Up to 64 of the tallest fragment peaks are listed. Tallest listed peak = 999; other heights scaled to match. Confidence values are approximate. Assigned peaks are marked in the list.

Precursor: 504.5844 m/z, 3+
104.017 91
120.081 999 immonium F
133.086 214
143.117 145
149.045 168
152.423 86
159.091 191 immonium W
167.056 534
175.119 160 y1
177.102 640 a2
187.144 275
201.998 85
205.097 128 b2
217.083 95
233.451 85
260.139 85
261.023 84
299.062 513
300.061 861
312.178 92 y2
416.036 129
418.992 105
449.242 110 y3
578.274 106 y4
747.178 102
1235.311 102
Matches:
1. GFTLSELWEHHR (fairly high, 90%)
Theoretical neutral mass: 1510.7317 Da
Precursor error: -0.2 ppm
Explained intensity: 39%
Protein's organism: Bacillus subtilis
Observed mass: 1510.731 Da
Residues whose order the peaks leave open: G1-F2, T3-W8

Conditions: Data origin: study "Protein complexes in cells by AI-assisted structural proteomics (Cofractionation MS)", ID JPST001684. This sample is of Bacillus subtilis subsp. subtilis str. 168 origin. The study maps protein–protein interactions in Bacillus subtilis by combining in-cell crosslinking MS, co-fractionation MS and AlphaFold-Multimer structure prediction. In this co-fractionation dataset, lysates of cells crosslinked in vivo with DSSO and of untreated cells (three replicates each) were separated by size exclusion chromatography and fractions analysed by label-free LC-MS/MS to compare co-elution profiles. Experimental condition: strain: 168. Proteolysis was carried out with trypsin. Instrument | Q Exactive.